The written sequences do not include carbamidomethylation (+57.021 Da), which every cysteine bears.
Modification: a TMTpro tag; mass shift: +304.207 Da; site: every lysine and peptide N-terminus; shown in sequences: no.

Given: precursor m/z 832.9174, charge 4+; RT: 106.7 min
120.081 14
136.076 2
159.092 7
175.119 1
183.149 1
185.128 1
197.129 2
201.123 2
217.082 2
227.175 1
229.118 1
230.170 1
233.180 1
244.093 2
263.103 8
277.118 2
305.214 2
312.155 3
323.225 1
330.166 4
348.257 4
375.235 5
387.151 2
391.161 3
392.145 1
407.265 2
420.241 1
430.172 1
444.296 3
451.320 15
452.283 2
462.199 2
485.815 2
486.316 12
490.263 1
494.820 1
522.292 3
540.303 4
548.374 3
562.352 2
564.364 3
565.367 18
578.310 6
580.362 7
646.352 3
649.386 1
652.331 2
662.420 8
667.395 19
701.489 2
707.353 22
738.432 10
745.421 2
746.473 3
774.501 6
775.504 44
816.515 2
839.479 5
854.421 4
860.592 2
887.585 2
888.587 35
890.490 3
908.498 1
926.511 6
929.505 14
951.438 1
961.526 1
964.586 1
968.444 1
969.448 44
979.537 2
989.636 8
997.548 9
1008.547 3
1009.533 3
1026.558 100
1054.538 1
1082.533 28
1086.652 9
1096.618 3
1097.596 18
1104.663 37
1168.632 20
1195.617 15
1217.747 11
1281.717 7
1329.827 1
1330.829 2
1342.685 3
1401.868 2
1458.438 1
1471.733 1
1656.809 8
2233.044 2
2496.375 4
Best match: DSAEFDLLFENAFDQWVASTASEK, probability 0.99
Modified residues: only the fixed ones | Molecular formula: C138[13C]14H224N30[15N]4O49 | Theoretical neutral mass: 3327.6432 Da | Mass error: -0.8 ppm | Explained intensity: 35% | Bond coverage: 18 of 23 | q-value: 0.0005 | From protein: Syntaxin binding protein 6 (Stxbp6, A0A8I5ZLL4) | Species: Rattus norvegicus | Order taken from the database: S2-A3, N11-A12, F13-W16
Identified fragments:
mz,ion
120.081,immonium F
159.092,immonium W
305.214,intact tag
391.161,internal FEN
392.145,internal EFD
420.241,b1
430.172,internal DQW
451.320,y1
462.199,internal FENA
540.303,y8-NH3^2
562.352,y2-H2O
578.310,b3
580.362,y2
649.386,y3-H2O
667.395,y3
707.353,b4
738.432,y4
839.479,y5
854.421,b5
908.498,y6-H2O
926.511,y6
951.438,b6-H2O
969.448,b6
979.537,y7-H2O
997.548,y7
1054.538,a7
1082.533,b7
1096.618,y8
1195.617,b8
1342.685,b9
1471.733,b10
1656.809,b12
2233.044,b16
Probably co-isolated: FLPLITDILAAPPSVGVDISR [z=3] - y1 175.119, y3 375.235, y4 490.263, b2 565.367, y6 646.352, b3 662.420, y7 745.421, b4 775.504, b5 888.587, y9 929.505, b6 989.636, y10 1026.558, y11 1097.596, b7 1104.663, y12 1168.632, b8 1217.747, y13 1281.717, b9 1330.829, b10 1401.868

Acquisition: The sample is from Rattus norvegicus. Conditions of this sample: material: hippocampus; time: aged (70 weeks old at start); tmt mix: ethanol gavage and water gavage rats; fraction: 1. The protein sample was treated with trypsin for digestion. Instrument = Q Exactive HF.